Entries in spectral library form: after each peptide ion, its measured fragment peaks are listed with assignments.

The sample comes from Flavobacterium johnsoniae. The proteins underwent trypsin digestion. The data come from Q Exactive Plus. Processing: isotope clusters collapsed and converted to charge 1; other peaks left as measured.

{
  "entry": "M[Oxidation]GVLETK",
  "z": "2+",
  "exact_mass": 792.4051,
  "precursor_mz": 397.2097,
  "m_z": [56.050,70.066,70.618,72.081,74.061,84.081,86.097,120.081,129.102,130.086,136.075,141.102,147.113,159.113,162.091,175.119,187.144,205.063,207.113,212.103,212.139,235.108,235.145,240.135,245.642,248.161,274.187,280.166,304.133,359.192,361.219,371.204,377.201,386.211,482.259,490.287,508.287,646.381,656.360,729.413],
  "ab": [83,19,37,106,134,52,87,999,97,36,43,17,68,18,13,60,46,28,81,11,25,33,21,36,28,130,196,12,45,32,756,22,26,10,21,113,200,34,49,233],
  "annotation": ["","","","imm V","imm T","imm K-NH3","imm L/I","","y1-H2O","y1-NH3","","","y1","","","","","b2","","","","","","b3-CH4SO","","y2","","","b3","y3-H2O","","","y3","","b5-CH4SO","y4","","y6","",""]
}
ID confidence: 0.99

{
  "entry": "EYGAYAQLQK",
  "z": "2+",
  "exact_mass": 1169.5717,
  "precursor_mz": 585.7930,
  "m_z": [84.081,86.097,97.754,101.071,110.071,120.081,129.103,136.076,143.118,147.113,171.113,173.129,201.123,207.113,227.139,247.108,254.147,258.144,265.118,275.102,275.170,304.128,332.125,353.220,363.166,375.164,388.255,403.159,433.737,472.287,516.317,571.357,654.391,672.403,725.431,743.442,750.418,821.452,824.498,878.471],
  "ab": [161,185,56,106,72,123,229,543,435,185,390,283,87,65,63,221,192,110,462,359,140,96,216,75,115,89,119,219,104,999,117,333,133,882,213,301,343,85,156,321],
  "annotation": ["imm K-NH3","imm L/I","","imm Q","","","y1-H2O","imm Y","","y1","","","","","","","","y2-NH3","a2","b2-H2O","y2","","b3-H2O","","YAQ internal","","y3","b4-H2O","","","y4","","","","","","y6","y7","","y8"]
}
ID confidence: 0.99